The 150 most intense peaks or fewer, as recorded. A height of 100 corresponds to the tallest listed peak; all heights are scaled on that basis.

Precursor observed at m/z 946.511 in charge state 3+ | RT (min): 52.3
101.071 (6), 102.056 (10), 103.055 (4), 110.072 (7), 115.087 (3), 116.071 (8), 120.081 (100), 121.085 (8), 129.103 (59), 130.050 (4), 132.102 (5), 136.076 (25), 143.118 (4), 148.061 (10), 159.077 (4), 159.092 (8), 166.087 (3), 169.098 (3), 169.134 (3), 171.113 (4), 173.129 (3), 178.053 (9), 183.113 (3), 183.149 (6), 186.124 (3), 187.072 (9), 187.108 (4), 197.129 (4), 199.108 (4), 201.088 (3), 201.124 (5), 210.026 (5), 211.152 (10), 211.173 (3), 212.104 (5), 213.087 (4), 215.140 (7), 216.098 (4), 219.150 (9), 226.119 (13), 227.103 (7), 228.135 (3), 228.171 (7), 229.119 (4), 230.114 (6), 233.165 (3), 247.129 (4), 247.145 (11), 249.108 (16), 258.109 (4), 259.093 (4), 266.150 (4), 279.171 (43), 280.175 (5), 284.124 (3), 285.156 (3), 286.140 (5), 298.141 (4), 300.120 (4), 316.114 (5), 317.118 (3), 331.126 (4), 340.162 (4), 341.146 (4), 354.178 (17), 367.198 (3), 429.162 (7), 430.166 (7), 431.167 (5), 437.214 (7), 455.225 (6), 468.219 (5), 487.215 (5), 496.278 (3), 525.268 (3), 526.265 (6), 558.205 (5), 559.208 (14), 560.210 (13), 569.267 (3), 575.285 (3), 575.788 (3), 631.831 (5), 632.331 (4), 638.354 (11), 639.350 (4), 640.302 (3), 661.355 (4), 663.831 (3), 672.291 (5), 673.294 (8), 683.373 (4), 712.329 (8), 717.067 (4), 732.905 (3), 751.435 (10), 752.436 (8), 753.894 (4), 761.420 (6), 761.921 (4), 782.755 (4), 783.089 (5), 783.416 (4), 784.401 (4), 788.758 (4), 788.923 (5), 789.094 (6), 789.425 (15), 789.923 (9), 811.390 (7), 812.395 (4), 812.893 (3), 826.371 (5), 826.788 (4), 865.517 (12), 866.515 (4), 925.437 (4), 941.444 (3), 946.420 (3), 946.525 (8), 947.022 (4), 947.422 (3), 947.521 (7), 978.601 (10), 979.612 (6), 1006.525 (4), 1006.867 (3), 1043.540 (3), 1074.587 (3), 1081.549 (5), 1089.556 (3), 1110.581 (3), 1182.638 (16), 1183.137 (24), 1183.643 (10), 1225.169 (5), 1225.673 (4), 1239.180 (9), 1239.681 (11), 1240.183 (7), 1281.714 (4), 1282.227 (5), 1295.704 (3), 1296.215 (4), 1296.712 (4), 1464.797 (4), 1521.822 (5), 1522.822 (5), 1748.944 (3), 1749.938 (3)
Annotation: 101.071 immonium Q, 102.056 immonium E, 120.081 immonium F, 121.085 immonium F 13C, 132.102 y1, 212.104 internal-TAG-H2O, 228.171 b2, 230.114 internal-TAG, 258.109 internal-AGE, 266.150 internal-PPA, 279.171 y2, 280.175 y2 13C, 285.156 internal-GIN, 286.140 internal-GEV, 331.126 internal-TND, 340.162 internal-NPQ, 354.178 internal-PQQ, 367.198 internal-PPAT, 455.225 internal-PQQT, 468.219 internal-NPQQ, 525.268 internal-PPATSA, 526.265 internal-PQQTA, 683.373 b14^2+, 732.905 b15^2+, 761.420 b16^2+, 761.921 b16^2+ 13C, 865.517 b9, 866.515 b9 13C, 978.601 b10, 979.612 b10 13C, 1089.556 y10, 1464.797 b15, 1521.822 b16, 1522.822 b16 13C, 1748.944 b18, 1749.938 b18 13C
Candidate: KVPPATSAIITNDGVGINPQQTAGEVFL
How sure: 90%
Could also be: none
Calculated monoisotopic mass: 2836.4971 Da
Matched intensity: 31%
Backbone bonds with an ion: 9 of 27
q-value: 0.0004
Neutral mass: 2836.511 Da
Residues whose order the peaks leave open: K1-V2, P3-I9, T11-G14, I17-N18, P19-V26

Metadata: Material from Macrostomum lignano was analysed. Conditions of this sample: strain: DV1; material: tail tissue; extract: deglycosylated. Cleaved with Lys-N. Acquired on Q Exactive with HCD.